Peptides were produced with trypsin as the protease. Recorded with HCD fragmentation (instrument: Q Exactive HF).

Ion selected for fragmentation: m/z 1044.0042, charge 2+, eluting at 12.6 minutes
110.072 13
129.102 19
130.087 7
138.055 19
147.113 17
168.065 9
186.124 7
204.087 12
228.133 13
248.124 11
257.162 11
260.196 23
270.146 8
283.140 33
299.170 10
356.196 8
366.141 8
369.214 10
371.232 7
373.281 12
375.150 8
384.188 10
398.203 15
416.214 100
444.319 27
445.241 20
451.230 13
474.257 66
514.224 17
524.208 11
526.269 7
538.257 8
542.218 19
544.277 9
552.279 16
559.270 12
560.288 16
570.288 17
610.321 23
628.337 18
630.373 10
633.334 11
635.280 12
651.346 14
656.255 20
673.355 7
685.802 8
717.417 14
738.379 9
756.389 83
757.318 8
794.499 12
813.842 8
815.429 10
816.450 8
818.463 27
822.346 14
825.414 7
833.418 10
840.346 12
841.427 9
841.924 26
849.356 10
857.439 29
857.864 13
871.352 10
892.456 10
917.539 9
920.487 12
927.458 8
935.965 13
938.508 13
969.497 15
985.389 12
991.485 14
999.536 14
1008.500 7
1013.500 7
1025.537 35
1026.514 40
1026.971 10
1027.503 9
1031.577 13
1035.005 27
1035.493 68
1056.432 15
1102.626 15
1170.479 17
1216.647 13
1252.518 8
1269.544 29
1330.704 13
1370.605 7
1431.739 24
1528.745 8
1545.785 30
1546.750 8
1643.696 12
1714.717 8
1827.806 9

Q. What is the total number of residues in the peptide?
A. 20 amino acid residues.

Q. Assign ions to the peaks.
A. 1035.49 = prec-NH3++; 1545.79 = y15; 1269.54 = b12; 818.46 = y8; 444.32 = y4; 1035.01 = prec-H2O++; 841.92 = y16++; 1431.74 = y14; 260.20 = y2; 656.26 = b6; 129.10 = y1-H2O; 542.22 = b5; 1170.48 = b11; 147.11 = y1; 514.22 = a5; 1102.63 = y11; 1056.43 = b10; 717.42 = y7; 822.35 = b16++; 991.49 = y19-H2O++; 1031.58 = y10; 1330.70 = y13; 1216.65 = y12; 110.07 = imm H; 857.86 = b17++; 935.97 = y18++; 985.39 = b9; 1643.70 = b16; 635.28 = b12++; 373.28 = y3; 524.21 = b5-H2O; 849.36 = b17-NH3++; 833.42 = y16-NH3++; 871.35 = b8; 630.37 = y6; 892.46 = y17++; 917.54 = y9; 1827.81 = b18; 1252.52 = b12-NH3; 1714.72 = b17; 375.15 = int TSAD; 757.32 = b7; 927.46 = y18-NH3++; 813.84 = b16-NH3++; 1528.75 = y15-NH3; 685.80 = b13++; 1370.61 = b13; 130.09 = y1-NH3

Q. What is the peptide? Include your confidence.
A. SESTHNTNNANVTSADALIK
Probability: 0.99
Other contenders: none

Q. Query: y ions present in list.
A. y1, y2, y3, y4, y6, y7, y8, y9, y10, y11, y12, y13, y14, y15, y16, y17 and y18.